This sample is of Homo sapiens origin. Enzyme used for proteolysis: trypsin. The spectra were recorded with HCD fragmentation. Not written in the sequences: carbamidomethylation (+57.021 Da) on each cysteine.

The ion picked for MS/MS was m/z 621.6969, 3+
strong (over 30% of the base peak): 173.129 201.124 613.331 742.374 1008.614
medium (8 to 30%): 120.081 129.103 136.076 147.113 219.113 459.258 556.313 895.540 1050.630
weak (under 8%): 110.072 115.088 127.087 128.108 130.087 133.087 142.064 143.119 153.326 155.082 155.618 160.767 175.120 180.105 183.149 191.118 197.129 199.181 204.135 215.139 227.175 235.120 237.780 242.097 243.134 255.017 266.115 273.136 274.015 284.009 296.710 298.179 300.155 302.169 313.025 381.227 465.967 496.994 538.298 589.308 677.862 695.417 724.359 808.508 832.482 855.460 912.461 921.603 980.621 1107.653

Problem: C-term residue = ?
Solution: K = lysine.

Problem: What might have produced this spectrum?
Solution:
1. TVLQRPLSLIQ[Deamidated]GPPGTGK: 99%

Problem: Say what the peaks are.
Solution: GP-CO internal at 127.087; y1-H2O at 129.103; y1-NH3 at 130.087; y1 at 147.113; GP internal at 155.082; a2 at 173.129; LI-CO internal at 199.181; b2 at 201.124; y2 at 204.135; IQ[Deamidated]-CO internal at 215.139; LI internal at 227.175; IQ[Deamidated] internal at 243.134; PLS internal at 298.179; IQ[Deamidated]G internal at 300.155; y5 at 459.258; y6-H2O at 538.298; y6 at 556.313; y7 at 613.331; b6 at 695.417; y8-H2O at 724.359; y8 at 742.374; b7 at 808.508; y9 at 855.460; b8 at 895.540; a9 at 980.621; b9 at 1008.614